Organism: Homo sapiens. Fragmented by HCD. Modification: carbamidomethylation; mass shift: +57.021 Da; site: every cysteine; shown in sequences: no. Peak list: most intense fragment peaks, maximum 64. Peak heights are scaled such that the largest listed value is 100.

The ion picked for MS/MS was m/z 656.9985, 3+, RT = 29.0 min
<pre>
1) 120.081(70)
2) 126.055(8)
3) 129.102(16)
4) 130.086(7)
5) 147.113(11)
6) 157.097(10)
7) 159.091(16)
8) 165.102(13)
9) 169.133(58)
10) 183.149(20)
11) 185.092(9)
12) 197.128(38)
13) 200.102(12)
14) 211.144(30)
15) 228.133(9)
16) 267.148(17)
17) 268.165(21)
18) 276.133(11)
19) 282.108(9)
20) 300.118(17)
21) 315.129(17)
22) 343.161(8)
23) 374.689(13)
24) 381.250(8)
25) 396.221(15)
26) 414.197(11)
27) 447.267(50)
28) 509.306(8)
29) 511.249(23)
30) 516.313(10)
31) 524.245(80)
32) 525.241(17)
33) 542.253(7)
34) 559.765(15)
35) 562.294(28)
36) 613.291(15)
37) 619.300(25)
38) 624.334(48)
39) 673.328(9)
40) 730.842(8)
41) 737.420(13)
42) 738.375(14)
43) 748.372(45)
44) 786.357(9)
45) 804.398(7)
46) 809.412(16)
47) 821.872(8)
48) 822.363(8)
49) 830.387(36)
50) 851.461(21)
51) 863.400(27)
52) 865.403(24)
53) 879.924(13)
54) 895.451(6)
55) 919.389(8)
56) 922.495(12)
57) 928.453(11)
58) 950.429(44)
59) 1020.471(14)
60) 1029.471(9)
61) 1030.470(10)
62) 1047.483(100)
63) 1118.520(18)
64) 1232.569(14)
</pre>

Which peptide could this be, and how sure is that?
IPVAQDLNAPSDWDSRGK
Match probability: 99%
Alternatives: none in contention

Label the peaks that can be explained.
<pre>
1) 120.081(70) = unassigned
2) 126.055(8) = unassigned
3) 129.102(16) = y1-H2O
4) 130.086(7) = y1-NH3
5) 147.113(11) = y1
6) 157.097(10) = internal PS-CO
7) 159.091(16) = immonium W
8) 165.102(13) = unassigned
9) 169.133(58) = internal PV-CO
10) 183.149(20) = a2
11) 185.092(9) = internal PS
12) 197.128(38) = internal PV
13) 200.102(12) = internal AQ
14) 211.144(30) = b2
15) 228.133(9) = internal LN
16) 267.148(17) = unassigned
17) 268.165(21) = internal PVA
18) 276.133(11) = unassigned
19) 282.108(9) = internal PSD-H2O
20) 300.118(17) = internal PSD
21) 315.129(17) = internal AQD
22) 343.161(8) = internal DLN
23) 374.689(13) = y6++
24) 381.250(8) = b4
25) 396.221(15) = internal PVAQ
26) 414.197(11) = internal VAQD
27) 447.267(50) = y4
28) 509.306(8) = b5
29) 511.249(23) = internal PVAQD
30) 516.313(10) = unassigned
31) 524.245(80) = y9++
32) 525.241(17) = unassigned
33) 542.253(7) = unassigned
34) 559.765(15) = y10++
35) 562.294(28) = y5
36) 613.291(15) = unassigned
37) 619.300(25) = y17+++
38) 624.334(48) = b6
39) 673.328(9) = y12++
40) 730.842(8) = y13++
41) 737.420(13) = b7
42) 738.375(14) = unassigned
43) 748.372(45) = y6
44) 786.357(9) = y14-NH3++
45) 804.398(7) = unassigned
46) 809.412(16) = unassigned
47) 821.872(8) = y15-NH3++
48) 822.363(8) = unassigned
49) 830.387(36) = y15++
50) 851.461(21) = b8
51) 863.400(27) = y7
52) 865.403(24) = unassigned
53) 879.924(13) = y16++
54) 895.451(6) = unassigned
55) 919.389(8) = unassigned
56) 922.495(12) = b9
57) 928.453(11) = y17++
58) 950.429(44) = y8
59) 1020.471(14) = unassigned
60) 1029.471(9) = y9-H2O
61) 1030.470(10) = y9-H2O 13C
62) 1047.483(100) = y9
63) 1118.520(18) = y10
64) 1232.569(14) = y11
</pre>